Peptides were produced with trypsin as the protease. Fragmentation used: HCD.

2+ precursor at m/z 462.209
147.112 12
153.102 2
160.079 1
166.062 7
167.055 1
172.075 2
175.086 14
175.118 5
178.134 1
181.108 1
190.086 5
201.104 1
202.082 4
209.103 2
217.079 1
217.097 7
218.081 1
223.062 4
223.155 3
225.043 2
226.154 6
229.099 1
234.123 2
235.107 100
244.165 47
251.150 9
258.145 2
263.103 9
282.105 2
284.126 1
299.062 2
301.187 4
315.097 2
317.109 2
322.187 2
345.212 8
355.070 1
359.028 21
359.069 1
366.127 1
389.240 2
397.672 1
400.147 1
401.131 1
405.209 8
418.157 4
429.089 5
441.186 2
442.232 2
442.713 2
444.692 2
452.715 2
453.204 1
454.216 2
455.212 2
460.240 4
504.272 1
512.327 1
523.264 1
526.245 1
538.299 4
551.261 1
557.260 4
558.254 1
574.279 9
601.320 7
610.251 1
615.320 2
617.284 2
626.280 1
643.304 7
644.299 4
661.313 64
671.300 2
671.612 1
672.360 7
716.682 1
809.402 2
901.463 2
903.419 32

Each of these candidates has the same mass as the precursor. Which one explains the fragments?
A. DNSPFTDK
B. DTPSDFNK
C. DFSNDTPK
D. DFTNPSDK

Answer C: DFSNDTPK. Per candidate, the matched b and y ions number 2 for A, 2 for B, 7 for C and 3 for D.

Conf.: almost certain, 99%
Peak assignments: 147.112 [y1]; 202.082 [internal SN]; 226.154 [y2-H2O]; 235.107 [a2]; 244.165 [y2]; 263.103 [b2]; 317.109 [internal SND]; 345.212 [y3]; 418.157 [internal SNDT]; 442.232 [y4-H2O]; 453.204 [p-H2O++]; 460.240 [y4]; 557.260 [y5-NH3]; 574.279 [y5]; 643.304 [y6-H2O]; 661.313 [y6]